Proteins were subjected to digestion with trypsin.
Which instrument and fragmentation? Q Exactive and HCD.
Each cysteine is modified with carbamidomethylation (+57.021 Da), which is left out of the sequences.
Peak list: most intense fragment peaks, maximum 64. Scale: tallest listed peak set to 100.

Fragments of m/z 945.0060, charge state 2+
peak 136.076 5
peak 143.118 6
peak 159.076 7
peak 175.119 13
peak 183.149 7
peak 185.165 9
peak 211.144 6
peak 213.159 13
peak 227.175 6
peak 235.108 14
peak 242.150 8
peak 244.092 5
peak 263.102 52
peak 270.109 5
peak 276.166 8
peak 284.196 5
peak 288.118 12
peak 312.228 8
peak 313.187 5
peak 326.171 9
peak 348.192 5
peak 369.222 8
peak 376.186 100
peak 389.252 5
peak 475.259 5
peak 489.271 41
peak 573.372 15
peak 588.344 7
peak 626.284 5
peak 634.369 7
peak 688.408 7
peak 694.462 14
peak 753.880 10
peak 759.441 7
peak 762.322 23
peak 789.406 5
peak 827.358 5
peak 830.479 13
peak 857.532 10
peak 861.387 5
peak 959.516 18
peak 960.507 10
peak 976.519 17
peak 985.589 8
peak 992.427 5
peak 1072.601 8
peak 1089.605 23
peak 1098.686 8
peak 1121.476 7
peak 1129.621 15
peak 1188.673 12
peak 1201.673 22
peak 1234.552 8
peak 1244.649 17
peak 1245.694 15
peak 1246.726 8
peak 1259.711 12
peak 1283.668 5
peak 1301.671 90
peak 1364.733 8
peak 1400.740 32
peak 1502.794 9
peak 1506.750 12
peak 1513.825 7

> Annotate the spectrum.
175.12 -> y1 +R, 276.17 -> y2 +T, 389.25 -> y3 +I, 573.37 -> y5 +AL, 759.44 -> y7 +AD, 830.48 -> y8 +A, 959.52 -> y9 +E, 1072.60 -> y10 +L, 1129.62 -> y11 +G, 1244.65 -> y12 +N(deam), 1301.67 -> y13 +G, 1400.74 -> y14 +V, 1513.83 -> y15 +L, 263.10 -> b2 +DF, 376.19 -> b3 +L, 489.27 -> b4 +L, 588.34 -> b5 +V, 1283.67 -> y13-H2O, 235.11 -> a2, 348.19 -> a3, 185.17 -> internal LV-CO, 213.16 -> internal LV, 227.18 -> internal LL

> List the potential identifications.
  DFLLVGN(deam)GLEAADALITR, probability 99%